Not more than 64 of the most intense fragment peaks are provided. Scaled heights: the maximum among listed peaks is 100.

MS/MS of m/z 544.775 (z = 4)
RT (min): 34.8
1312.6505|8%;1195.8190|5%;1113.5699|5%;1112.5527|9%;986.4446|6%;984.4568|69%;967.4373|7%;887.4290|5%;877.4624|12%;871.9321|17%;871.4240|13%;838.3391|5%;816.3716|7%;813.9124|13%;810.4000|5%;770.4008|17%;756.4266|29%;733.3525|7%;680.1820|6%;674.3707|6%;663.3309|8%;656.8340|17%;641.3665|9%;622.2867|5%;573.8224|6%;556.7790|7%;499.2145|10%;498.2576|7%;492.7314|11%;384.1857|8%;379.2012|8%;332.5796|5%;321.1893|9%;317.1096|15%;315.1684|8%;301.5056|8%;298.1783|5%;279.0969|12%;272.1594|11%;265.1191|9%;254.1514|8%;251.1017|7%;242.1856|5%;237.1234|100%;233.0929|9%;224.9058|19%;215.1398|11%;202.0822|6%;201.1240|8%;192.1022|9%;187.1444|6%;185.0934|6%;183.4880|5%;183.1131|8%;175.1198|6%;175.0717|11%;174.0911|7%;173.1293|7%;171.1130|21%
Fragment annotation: [(171.11, "b(2)"), (202.08, "internal-SGG"), (254.15, "b(3)-H2O"), (272.16, "b(3)"), (315.17, "internal-SGGI"), (317.11, "internal-DSGG"), (379.20, "y(3)"), (492.73, "y(9)++"), (556.78, "y(10)++"), (622.29, "y(5)"), (656.83, "y(12)++"), (770.40, "y(15)++"), (813.91, "y(16)++"), (816.37, "y(7)"), (871.42, "y(17)++"), (871.93, "y(17)++ isotope"), (967.44, "y(9)-NH3"), (984.46, "y(9)"), (1112.55, "y(10)")]
Proposed sequence: GITYDSGGISLKPAGHNETMK (0.99)
Formula: C93H150N26O32S
Theoretical neutral mass: 2175.0630 Da
Intensity explained: 39%
Bonds covered: 11 of 20
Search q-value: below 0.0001
Taxon: Streptomyces peucetius

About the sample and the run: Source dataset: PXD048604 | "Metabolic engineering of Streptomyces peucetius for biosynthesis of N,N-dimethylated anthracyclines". The sample was taken from Streptomyces peucetius subsp. caesius. Proteolytic enzyme: trypsin. Which instrument and fragmentation? Q Exactive HF and HCD.